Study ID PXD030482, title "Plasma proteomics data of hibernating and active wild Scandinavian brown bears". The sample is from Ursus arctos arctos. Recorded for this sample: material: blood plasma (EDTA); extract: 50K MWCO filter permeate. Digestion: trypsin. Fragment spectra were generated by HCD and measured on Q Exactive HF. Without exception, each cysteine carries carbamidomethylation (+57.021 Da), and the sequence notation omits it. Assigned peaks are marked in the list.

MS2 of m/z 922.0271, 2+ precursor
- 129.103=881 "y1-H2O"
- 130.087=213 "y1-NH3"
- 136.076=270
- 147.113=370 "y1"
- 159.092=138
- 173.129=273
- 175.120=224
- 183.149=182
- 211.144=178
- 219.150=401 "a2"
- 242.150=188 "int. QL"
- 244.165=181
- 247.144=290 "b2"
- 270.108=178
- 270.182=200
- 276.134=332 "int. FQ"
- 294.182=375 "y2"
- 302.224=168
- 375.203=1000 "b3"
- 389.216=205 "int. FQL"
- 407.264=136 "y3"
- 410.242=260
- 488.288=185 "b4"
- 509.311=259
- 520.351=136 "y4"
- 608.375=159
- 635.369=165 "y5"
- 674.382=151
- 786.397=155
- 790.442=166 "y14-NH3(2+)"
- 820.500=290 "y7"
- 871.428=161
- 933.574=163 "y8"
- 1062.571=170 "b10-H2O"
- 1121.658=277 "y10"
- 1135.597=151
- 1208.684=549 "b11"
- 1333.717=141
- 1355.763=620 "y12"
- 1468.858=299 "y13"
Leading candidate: VFQLFSSTLGKDLLFK, probability 0.99
PTMs: none | Cleavages seen: 11 of 15 | Neutral mass: 1842.040 Da | Residues the ladder does not order: V1-F2, F5-S6, S7-T8, G10-K11